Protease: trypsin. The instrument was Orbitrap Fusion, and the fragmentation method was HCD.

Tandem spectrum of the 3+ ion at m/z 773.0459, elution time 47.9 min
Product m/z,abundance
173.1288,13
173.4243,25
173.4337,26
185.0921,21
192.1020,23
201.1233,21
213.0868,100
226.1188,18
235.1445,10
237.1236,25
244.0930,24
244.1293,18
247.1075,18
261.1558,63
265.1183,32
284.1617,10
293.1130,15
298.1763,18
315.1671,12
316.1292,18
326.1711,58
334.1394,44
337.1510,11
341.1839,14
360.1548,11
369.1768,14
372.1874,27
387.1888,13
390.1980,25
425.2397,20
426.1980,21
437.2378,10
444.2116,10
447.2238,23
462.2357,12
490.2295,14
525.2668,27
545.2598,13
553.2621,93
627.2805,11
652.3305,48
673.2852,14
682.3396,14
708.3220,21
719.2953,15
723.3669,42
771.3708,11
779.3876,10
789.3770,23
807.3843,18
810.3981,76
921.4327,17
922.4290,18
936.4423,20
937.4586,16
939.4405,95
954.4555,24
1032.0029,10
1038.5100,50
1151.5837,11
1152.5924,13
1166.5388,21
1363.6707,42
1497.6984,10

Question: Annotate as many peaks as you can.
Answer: 261.1558 [y2+ +NK], 390.1980 [y3+ +E], 553.2621 [y4+ +Y], 652.3305 [y5+ +V], 723.3669 [y6+ +A], 810.3981 [y7+ +S], 939.4405 [y8+ +E], 1038.5100 [y9+ +V], 1151.5837 [y10+ +I], 1363.6707 [y12+ +PD], 682.3396 [y12++], 265.1183 [b2+ +YT], 708.3220 [b7+], 807.3843 [b8+ +V], 954.4555 [b9+ +F], 1166.5388 [b11+ +PD], 244.1293 [y2-NH3+], 372.1874 [y3-H2O+], 921.4327 [y8-H2O+], 247.1075 [b2-H2O+], 334.1394 [b3-H2O+], 447.2238 [b4-H2O+], 789.3770 [b8-H2O+], 936.4423 [b9-H2O+], 237.1236 [a2+], 779.3876 [a8+], 173.1288 [int SI-CO], 185.0921 [int PD-CO], 201.1233 [int SI], 213.0868 [int PD], 244.0930 [int EN], 293.1130 [int YE], 326.1711 [int PDI], 360.1548 [int FPD], 387.1888 [int VESA], 425.2397 [int PDIV], 922.4290 [y8-H2O+ isotope], 1152.5924 [y10+ isotope]

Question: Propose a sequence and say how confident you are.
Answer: YTSIAGDVFPDIVESAVYENK
P(correct): 99%
Could also be: -